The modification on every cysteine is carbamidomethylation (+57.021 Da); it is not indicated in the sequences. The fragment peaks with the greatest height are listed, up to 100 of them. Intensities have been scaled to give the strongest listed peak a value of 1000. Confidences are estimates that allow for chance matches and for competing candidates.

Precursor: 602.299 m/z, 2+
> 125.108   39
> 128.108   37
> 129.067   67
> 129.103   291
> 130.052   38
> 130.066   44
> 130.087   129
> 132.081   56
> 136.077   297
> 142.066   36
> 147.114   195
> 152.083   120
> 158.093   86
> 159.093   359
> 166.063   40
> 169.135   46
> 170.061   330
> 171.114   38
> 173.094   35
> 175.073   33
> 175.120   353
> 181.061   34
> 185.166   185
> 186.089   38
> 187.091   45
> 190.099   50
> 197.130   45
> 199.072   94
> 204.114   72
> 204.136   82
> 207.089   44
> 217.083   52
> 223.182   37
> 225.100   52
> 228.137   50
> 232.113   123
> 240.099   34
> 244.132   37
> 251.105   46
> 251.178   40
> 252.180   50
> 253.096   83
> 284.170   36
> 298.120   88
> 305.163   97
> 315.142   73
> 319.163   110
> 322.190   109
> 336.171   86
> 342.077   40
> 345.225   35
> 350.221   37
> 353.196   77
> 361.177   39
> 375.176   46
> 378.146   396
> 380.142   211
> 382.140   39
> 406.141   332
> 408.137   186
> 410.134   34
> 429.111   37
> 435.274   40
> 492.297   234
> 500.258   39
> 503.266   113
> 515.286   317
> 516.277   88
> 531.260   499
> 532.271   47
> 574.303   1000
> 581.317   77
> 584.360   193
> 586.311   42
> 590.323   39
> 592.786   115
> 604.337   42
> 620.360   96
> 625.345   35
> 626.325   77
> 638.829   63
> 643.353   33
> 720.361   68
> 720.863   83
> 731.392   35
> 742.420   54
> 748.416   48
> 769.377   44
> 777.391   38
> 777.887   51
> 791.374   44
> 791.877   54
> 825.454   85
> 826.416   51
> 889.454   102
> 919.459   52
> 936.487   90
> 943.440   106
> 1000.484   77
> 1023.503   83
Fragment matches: y1+ 147.114 | y3+ 319.163 | y5+ 515.286 | y6+ 643.353 | y7+ 742.420 | y8+ 889.454 | b2+ 315.142 | y1-H2O+ 129.103 | y1-NH3+ 130.087 | y2-H2O+ 244.132 | y6-H2O+ 625.345 | y6-NH3+ 626.325 | y8-CH4SO+ 825.454 | y9-NH3+ 1000.484 | y9-H2O++ 500.258 | b2-NH3+ 298.120 | W immonium 159.093
Potential peptides:
#1 WQM[+15.9949]VQPVGDK (prob. 0.99)
Modifications: oxidation on M3
Molecular formula: C53H82N14O16S
Bond coverage: 6 of 9
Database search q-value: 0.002
Precursor neutral mass: 1202.583 Da
Residues the ladder does not order: W1-Q2, P6-V7, G8-D9

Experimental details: Derived from Bombyx mori. Experimental condition: material: whole animal; time: egg, freshly laid (white); stage: egg. The proteins underwent trypsin digestion. These are HCD spectra acquired on Orbitrap Exploris 480.